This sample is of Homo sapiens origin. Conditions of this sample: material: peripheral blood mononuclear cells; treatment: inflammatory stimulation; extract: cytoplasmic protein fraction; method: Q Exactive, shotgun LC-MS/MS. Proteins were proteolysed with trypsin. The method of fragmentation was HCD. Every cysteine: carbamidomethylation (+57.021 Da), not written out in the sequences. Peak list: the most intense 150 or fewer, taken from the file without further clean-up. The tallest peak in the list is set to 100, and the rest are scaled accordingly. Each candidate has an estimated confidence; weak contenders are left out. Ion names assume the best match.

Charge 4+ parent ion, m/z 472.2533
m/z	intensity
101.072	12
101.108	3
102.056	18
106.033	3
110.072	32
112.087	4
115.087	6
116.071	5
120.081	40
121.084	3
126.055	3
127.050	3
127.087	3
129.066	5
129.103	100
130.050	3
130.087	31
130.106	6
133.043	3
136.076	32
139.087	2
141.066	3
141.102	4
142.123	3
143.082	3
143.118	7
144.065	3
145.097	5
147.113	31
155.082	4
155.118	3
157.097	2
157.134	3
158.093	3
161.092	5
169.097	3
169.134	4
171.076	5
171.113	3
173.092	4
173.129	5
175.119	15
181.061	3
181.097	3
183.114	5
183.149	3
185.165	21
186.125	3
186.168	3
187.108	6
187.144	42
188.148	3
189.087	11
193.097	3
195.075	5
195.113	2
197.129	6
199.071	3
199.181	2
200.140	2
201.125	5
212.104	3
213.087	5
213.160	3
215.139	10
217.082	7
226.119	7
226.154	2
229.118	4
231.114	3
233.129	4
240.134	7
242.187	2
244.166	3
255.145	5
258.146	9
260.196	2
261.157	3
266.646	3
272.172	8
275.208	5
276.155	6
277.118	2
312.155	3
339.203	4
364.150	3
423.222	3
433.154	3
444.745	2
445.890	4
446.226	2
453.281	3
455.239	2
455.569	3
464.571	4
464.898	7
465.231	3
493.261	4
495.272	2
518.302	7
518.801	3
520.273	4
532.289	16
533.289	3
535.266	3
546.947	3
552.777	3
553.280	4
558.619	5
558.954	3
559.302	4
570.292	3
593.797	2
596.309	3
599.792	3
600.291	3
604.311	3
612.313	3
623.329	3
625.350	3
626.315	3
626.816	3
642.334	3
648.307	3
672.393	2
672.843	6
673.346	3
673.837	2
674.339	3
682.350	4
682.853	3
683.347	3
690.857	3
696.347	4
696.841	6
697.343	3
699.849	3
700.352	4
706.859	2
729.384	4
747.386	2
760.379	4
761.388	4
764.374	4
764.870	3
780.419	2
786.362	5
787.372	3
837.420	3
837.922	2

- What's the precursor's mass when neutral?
  The value is 1884.984 Da, the product of (m/z − 1.00728) and 4.

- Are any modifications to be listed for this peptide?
  Modifications to report: none.

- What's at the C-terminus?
  K (lysine).

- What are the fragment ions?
  147.113 is y1+ +K | 276.155 is y2+ +E | 423.222 is y3+ +F | 570.292 is y4+ +F | 786.362 is y6+ +SE | 604.311 is y9++ +RHK | 672.843 is y10++ +H | 729.384 is y11++ +L | 520.273 is y12+++ +T | 837.420 is y13++ +D | 558.619 is y13+++ | 596.309 is y14+++ +I | 213.160 is b2+ +VI | 129.103 is y1-H2O+ | 130.087 is y1-NH3+ | 258.146 is y2-H2O+ | 185.165 is a2+ | 364.150 is int. SEF | 101.108 is immonium K | 102.056 is immonium E | 110.072 is immonium H | 112.087 is immonium R-NH3 | 120.081 is immonium F | 121.084 is immonium F 13C | 130.106 is y1-H2O+ 13C | 186.168 is a2+ 13C | 558.954 is y13+++ 13C | 673.346 is y10++ 13C | 787.372 is y6+ 13C | 837.922 is y13++ 13C

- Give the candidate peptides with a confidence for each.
  VIDTLHRHKSEFFEK (very strong)

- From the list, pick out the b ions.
  b2.

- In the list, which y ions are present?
  y1, y2, y3, y4, y6, y9, y10, y11, y12, y13 and y14.

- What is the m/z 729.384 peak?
  For m/z 729.384, the assignment is y11++: the last 11 residues (LHRHKSEFFEK), charge 2+.